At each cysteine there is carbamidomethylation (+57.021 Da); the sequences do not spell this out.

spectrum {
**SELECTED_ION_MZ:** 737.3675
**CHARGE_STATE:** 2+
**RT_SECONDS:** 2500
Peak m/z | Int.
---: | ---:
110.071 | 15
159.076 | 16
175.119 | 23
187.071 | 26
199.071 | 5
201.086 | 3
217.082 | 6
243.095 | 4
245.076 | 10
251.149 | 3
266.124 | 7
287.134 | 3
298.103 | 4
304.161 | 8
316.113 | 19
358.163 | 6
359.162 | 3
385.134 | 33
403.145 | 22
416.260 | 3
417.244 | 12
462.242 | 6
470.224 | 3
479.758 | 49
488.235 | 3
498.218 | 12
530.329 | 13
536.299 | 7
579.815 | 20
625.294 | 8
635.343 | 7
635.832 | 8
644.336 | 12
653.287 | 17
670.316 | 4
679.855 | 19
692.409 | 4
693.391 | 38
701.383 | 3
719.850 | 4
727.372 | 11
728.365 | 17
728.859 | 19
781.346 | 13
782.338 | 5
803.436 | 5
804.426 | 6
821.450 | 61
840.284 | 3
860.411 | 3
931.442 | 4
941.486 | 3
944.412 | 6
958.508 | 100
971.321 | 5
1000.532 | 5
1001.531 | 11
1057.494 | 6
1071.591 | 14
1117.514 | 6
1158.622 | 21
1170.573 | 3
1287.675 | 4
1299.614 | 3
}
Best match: DAESIHQYLLQ(deam)R
Est. probability: 99%
Runners-up: none
Theoretical neutral mass: 1472.7260 Da | Matched intensity: 84% | Bond coverage: 11 of 11 | Source protein: Puromycin-sensitive aminopeptidase (NPEPPS, P55786) | Location: 901-912 | Protein's organism: Homo sapiens | Measured neutral mass: 1472.720 Da | Stretches of unproven order: none
Assigned peaks:
mz,ion
175.119,y1
304.161,y2
417.244,y3
530.329,y4
693.391,y5
821.450,y6
958.508,y7
479.758,y7(2+)
1071.591,y8
536.299,y8(2+)
1158.622,y9
579.815,y9(2+)
1287.675,y10
644.336,y10(2+)
679.855,y11(2+)
187.071,b2
316.113,b3
403.145,b4
653.287,b6
781.346,b7
944.412,b8
1057.494,b9
1170.573,b10
1299.614,b11
287.134,y2-17
804.426,y6-17
941.486,y7-17
298.103,b3-18
385.134,b4-18
498.218,b5-18
159.076,a2
625.294,a6
728.365,prec-18(2+)
728.859,prec-17(2+)
199.071,internal ES-18
201.086,internal AE
217.082,internal ES
251.149,internal IH
266.124,internal HQ
110.071,imm H

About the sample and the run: The sample comes from Homo sapiens. Proteins were digested with trypsin. Frag. method: HCD.